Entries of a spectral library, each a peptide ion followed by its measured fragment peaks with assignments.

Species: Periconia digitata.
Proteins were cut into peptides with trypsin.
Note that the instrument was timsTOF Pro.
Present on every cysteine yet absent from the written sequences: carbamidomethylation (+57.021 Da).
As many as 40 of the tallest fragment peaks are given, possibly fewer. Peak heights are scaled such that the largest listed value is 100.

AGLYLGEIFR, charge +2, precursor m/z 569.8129
<pre>
(249.154; 3)
(277.152; 2) int LY
(310.211; 2)
(331.203; 2)
(334.175; 1) int GLY
(345.212; 2)
(367.713; 2) y6²⁺
(377.215; 8) a4
(405.214; 2) b4
(417.212; 1)
(435.270; 1) y3
(449.256; 3)
(461.166; 1)
(470.212; 1)
(473.266; 2)
(484.614; 1)
(490.298; 3)
(498.200; 2)
(525.792; 2)
(547.319; 1)
(553.267; 2)
(560.807; 3) parent-H2O²⁺
(599.299; 3)
(604.312; 1) y5-NH3
(609.146; 2)
(621.329; 100) y5
(682.337; 1)
(704.347; 2)
(711.450; 2)
(734.416; 94) y6
(744.413; 2)
(756.472; 3)
(817.429; 1)
(862.439; 1)
(871.509; 3)
(897.478; 81) y7
(1010.563; 6) y8
(1012.576; 2)
(1034.490; 2)
(1067.583; 4) y9
</pre>
Posterior probability: 99%

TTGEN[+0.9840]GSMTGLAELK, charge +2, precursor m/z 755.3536
<pre>
(389.168; 4) b4
(460.273; 3) y4
(561.276; 3) y11²⁺
(627.299; 1)
(630.369; 3)
(632.273; 1)
(648.244; 1) b7
(654.804; 2)
(703.284; 1)
(723.816; 1)
(731.427; 4) y7
(743.333; 1)
(747.349; 1)
(757.827; 1)
(761.258; 1)
(848.334; 1)
(862.462; 1) y8
(863.467; 3)
(880.328; 1) b9
(949.499; 3) y9
(1006.514; 5) y10
(1051.432; 2)
(1103.524; 2) y11-H2O
(1121.544; 12) y11
(1250.589; 3) y12
(1289.596; 2) y13-H2O
(1292.582; 2)
(1307.603; 22) y13
(1408.656; 8) y14
(1448.657; 3)
(1473.681; 2)
(1491.683; 22)
(1509.698; 100) parent
(1510.001; 1)
</pre>
Posterior probability: 99%

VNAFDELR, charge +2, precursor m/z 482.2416
<pre>
(200.069; 1)
(253.161; 1)
(271.178; 1)
(285.151; 3) b3
(288.194; 2)
(375.171; 2)
(387.199; 4)
(392.151; 2)
(399.234; 1) y3-H2O
(407.675; 2)
(409.787; 1)
(417.242; 8) y3
(427.224; 1)
(432.713; 1) y7²⁺
(435.227; 2)
(450.727; 3)
(453.239; 1)
(472.250; 2)
(506.226; 1)
(516.239; 2)
(532.267; 34) y4
(575.306; 1)
(589.300; 1)
(644.237; 1)
(662.309; 3) y5-NH3
(679.336; 45) y5
(689.314; 3)
(693.153; 1)
(701.372; 1)
(706.361; 2)
(748.516; 2)
(749.959; 1)
(750.372; 100) y6
(760.353; 2)
(780.375; 3)
(829.379; 2)
(847.390; 18) y7-NH3
(864.413; 54) y7
(875.374; 6)
(889.546; 2)
</pre>
Posterior probability: 99%

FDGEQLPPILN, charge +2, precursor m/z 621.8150
<pre>
(246.143; 6) y2
(316.127; 10)
(384.638; 6)
(449.168; 10) b4
(456.268; 13)
(477.693; 10)
(490.161; 14)
(539.676; 12)
(540.667; 6)
(543.240; 12)
(553.328; 72) y5
(556.319; 6)
(577.221; 9) b5
(583.748; 6)
(613.210; 11)
(628.278; 9)
(645.283; 17)
(646.303; 7)
(662.303; 12)
(663.317; 7)
(666.419; 6) y6
(673.296; 14)
(686.210; 6)
(690.303; 33) b6
(691.306; 71)
(762.264; 7)
(787.357; 19) b7
(804.393; 10)
(884.401; 17) b8
(996.353; 5)
(997.493; 7) b9
(998.493; 66)
(1030.444; 15)
(1064.310; 10)
(1093.551; 6) b10-NH3
(1111.574; 29)
(1130.522; 14)
(1140.510; 9)
(1227.522; 42)
(1244.524; 100)
</pre>
Posterior probability: 99%

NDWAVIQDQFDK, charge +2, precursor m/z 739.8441
<pre>
(258.127; 5)
(262.140; 4) y2
(334.101; 3)
(341.208; 3)
(373.148; 3) int DWA
(409.211; 4) y3
(416.152; 39) b3
(418.157; 5)
(470.160; 15) b4-NH3
(487.188; 30) b4
(537.257; 3) y4
(541.232; 4)
(569.226; 6) b5-NH3
(584.299; 5)
(586.255; 33) b5
(597.291; 5)
(652.290; 27) y5
(673.334; 3)
(682.316; 4) b6-NH3
(700.343; 5)
(714.319; 4)
(731.323; 8) parent-NH3²⁺
(747.324; 4)
(762.319; 5)
(780.345; 61) y6
(802.407; 5)
(893.436; 100) y7
(895.452; 8)
(992.499; 93) y8
(1046.501; 6) y9-NH3
(1063.539; 53) y9
(1185.577; 5)
(1228.609; 3)
(1232.586; 12) y10-NH3
(1249.648; 50)
(1265.530; 6)
(1374.610; 3)
(1434.713; 7)
(1443.633; 5)
(1478.679; 91) parent
</pre>
Posterior probability: 99%